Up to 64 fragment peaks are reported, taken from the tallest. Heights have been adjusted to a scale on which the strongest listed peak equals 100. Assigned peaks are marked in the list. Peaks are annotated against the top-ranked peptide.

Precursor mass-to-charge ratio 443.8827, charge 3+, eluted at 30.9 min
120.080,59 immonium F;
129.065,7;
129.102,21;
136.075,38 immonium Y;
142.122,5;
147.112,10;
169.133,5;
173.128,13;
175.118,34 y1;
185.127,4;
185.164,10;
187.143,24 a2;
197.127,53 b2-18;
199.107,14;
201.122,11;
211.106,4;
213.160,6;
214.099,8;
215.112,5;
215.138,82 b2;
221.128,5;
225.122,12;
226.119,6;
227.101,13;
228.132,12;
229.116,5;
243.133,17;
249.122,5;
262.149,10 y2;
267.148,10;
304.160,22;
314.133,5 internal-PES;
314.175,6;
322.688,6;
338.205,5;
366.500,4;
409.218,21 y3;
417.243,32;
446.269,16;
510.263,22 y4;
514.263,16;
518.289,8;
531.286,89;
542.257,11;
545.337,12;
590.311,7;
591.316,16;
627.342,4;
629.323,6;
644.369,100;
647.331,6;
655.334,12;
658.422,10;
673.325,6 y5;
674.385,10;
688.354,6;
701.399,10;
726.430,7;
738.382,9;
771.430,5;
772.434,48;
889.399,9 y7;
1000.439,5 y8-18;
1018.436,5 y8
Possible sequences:
1. LTPESEYTFSR: very strong, 99%
Explained intensity: 35%; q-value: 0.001; Measured neutral mass: 1328.626 Da; Order not fixed by the main ion series: L1-T2, S5-E6

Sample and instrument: Sample origin: Caenorhabditis elegans. Experimental condition: material: embryos; treatment: heat stress (26 °C); extract: GFP-Trap immunoprecipitation. The proteins underwent trypsin digestion. Fragment spectra were generated by HCD and measured on Orbitrap Exploris 480.